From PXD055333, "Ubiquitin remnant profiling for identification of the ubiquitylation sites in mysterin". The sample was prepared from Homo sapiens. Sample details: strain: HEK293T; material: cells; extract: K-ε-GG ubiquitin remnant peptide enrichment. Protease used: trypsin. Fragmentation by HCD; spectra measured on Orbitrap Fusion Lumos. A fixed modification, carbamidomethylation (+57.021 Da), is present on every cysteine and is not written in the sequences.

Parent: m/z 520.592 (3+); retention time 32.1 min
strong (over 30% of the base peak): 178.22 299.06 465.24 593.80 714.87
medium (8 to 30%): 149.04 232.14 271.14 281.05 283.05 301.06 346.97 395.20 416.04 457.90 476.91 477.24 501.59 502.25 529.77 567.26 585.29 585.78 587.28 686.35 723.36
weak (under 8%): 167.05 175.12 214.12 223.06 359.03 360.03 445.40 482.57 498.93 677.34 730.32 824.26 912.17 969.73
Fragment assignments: 175.12 = y1, 232.14 = y2, 465.24 = y8++, 529.77 = y9++, 593.80 = y10++, 714.87 = y11++, 476.91 = y11+++, 585.29 = y10-NH3++
Call: MK(+114.04)QEPVRSEEGR
Match confidence: secure, 99%
Competing matches: none
Calculated monoisotopic mass: 1558.7522 Da
Share of listed intensity explained: 35%
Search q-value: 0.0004
From protein: Rho-related GTP-binding protein RhoC (RHOC, P08134)
Position in protein: 134-145
Measured neutral mass: 1558.754 Da
Order not shown by the fragments: P5-E10